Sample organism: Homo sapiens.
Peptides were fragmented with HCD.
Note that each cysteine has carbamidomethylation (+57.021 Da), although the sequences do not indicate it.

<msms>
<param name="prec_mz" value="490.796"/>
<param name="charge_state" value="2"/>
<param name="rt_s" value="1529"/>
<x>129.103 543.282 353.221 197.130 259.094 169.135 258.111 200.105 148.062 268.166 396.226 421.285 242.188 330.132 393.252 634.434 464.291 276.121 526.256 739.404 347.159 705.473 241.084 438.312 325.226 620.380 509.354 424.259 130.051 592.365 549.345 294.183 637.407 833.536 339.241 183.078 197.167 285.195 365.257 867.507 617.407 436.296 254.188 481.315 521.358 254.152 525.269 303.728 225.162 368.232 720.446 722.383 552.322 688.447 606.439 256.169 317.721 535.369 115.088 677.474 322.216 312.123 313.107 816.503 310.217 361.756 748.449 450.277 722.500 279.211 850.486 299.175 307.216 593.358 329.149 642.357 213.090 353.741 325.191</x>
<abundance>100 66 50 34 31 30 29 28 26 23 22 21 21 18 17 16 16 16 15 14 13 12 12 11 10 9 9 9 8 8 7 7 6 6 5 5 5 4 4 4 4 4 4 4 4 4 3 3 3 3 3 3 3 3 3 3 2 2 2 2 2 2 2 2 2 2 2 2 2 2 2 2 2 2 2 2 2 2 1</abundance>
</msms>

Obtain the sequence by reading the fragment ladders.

A precursor at m/z 490.796 with charge 2+ means a neutral mass of 979.577 Da.

y ladder as read from the C-terminus, with water plus a proton (19.018) as the base:
y1 148.062: +129.044 = E
y2 276.121: +128.059 = Q
y3 347.159: +71.038 = A
y5 543.282: +196.123 = a gap that fits P + V (order open)
y6 642.357: +99.075 = V
y7 739.404: +97.047 = P
y8 867.507: +128.103 = K
From the last y ion to the intact peptide (MH+): 113.08 = L/I

b fragments, read from the N-terminus, starting with one proton (1.007):
b2 242.188: +241.181 = a gap that fits K + L/I (order open)
b3 339.241: +97.053 = P
b4 438.312: +99.071 = V
b5 535.369: +97.057 = P
b6 634.434: +99.065 = V
b7 705.473: +71.039 = A
b8 833.536: +128.063 = Q
Last b ion to MH+ minus water: 129.04 = E

This spectrum was matched to LKPVPVAQE, which has a computed mass of 979.570 Da. Caveat: nothing in these steps tells L from I.

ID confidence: 99%
Labelled peaks:
y1+: 148.062
y2+: 276.121
y3+: 347.159
y5+: 543.282
y6+: 642.357
y7+: 739.404
y8+: 867.507
b2+: 242.188
b3+: 339.241
b4+: 438.312
b5+: 535.369
b6+: 634.434
b6++: 317.721
b7+: 705.473
b8+: 833.536
y1-H2O+: 130.051
y2-H2O+: 258.111
y2-NH3+: 259.094
y3-H2O+: 329.149
y3-NH3+: 330.132
y5-H2O+: 525.269
y5-NH3+: 526.256
y7-NH3+: 722.383
b2-NH3+: 225.162
b3-NH3+: 322.216
b4-NH3+: 421.285
b6-NH3+: 617.407
b7-NH3+: 688.447
b8-NH3+: 816.503
a6+: 606.439
a7+: 677.474
internal PV-CO: 169.135
internal PV: 197.130
internal AQ: 200.105
internal PVA: 268.166
internal PVP: 294.183
internal VAQ: 299.175
internal KPV: 325.226
internal PVPV: 393.252
internal PVAQ: 396.226
internal PVPVA: 464.291